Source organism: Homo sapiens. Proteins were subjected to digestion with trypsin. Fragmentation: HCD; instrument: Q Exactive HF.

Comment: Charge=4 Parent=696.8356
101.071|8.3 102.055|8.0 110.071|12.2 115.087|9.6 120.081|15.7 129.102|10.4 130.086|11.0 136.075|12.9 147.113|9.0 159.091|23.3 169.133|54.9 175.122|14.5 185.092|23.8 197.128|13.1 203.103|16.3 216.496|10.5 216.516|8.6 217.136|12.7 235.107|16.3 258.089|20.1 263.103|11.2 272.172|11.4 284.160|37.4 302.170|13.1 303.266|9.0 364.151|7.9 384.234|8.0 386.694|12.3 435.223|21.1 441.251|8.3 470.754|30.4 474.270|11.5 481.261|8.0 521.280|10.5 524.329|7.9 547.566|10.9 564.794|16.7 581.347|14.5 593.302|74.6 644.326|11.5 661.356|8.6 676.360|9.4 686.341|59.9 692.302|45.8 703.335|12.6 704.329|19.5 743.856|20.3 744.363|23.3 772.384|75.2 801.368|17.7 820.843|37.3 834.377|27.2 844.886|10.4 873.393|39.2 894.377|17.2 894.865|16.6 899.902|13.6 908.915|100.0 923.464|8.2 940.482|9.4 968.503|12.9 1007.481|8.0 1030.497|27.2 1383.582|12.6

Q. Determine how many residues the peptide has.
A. Its length is 25 residues.

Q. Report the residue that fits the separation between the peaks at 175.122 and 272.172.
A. Gap: 97.050 | Match: proline (P) | Residue mass: 97.053

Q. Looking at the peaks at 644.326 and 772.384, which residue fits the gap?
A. For a gap of 128.058, the match is glutamine (Q), with residue mass 128.059.

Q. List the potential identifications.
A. LMVHYQPVAGSDDWGSTPTEQGRPR (high, 99%)

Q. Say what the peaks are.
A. {"101.071": "imm. Q", "102.055": "imm. E", "110.071": "imm. H", "136.075": "imm. Y", "159.091": "imm. W", "169.133": "int(PV-CO)", "175.122": "y1+", "197.128": "int(PV)", "217.136": "a2+", "272.172": "y2+", "386.694": "b6++", "435.223": "b7++", "470.754": "y8++", "481.261": "b4+", "521.280": "y9++", "564.794": "y10++", "593.302": "y11++", "644.326": "b5+", "686.341": "y12++", "743.856": "y13++", "744.363": "y13++ iso1", "772.384": "b6+", "801.368": "y14++", "844.886": "y15++", "873.393": "y16++", "899.902": "y17-H2O++", "908.915": "y17++", "923.464": "y8-NH3+", "968.503": "b8+"}